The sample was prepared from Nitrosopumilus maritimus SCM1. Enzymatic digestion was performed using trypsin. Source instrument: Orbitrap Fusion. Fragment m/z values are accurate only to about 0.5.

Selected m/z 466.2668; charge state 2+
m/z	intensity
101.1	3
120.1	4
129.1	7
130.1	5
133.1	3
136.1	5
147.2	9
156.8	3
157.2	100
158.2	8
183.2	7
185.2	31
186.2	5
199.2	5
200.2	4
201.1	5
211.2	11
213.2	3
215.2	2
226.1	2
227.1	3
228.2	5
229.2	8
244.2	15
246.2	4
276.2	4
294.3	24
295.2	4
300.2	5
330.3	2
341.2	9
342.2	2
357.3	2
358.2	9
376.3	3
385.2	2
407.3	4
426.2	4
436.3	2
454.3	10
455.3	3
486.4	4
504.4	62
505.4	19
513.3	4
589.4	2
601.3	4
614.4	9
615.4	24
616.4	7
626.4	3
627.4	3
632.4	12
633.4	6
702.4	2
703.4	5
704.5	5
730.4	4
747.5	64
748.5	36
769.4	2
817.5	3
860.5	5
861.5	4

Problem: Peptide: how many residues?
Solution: Length: 8 residues.

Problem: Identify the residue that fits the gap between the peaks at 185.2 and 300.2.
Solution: The two peaks differ by 115.0; this matches aspartate (D), residue mass 115.0.

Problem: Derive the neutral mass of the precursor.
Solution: The neutral mass is 930.519 Da, from (m/z − 1.00728) × 2.

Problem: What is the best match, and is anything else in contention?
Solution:
  ALDQPLFK (confidence 99%)

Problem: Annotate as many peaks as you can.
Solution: 147.2 [y1] | 294.3 [y2] | 407.3 [y3] | 504.4 [y4] | 632.4 [y5] | 747.5 [y6] | 860.5 [y7] | 185.2 [b2] | 300.2 [b3] | 129.1 [y1-H2O] | 276.2 [y2-H2O] | 486.4 [y4-H2O] | 614.4 [y5-H2O] | 615.4 [y5-NH3] | 730.4 [y6-NH3] | 157.2 [a2] | 120.1 [Imm-F] | 505.4 [y4 13C] | 616.4 [y5-NH3 13C] | 633.4 [y5 13C] | 748.5 [y6 13C] | 861.5 [y7 13C]

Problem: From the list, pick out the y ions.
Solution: y1, y2, y3, y4, y5, y6 and y7.

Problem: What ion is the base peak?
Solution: You are looking at a2 at m/z 157.2, which corresponds to the first 2 residues (AL), charge 1+, minus CO.

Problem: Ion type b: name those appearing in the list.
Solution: b2 and b3.

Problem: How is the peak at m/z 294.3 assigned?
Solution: m/z 294.3 is labelled y2, which refers to the last 2 residues (FK), charge 1+.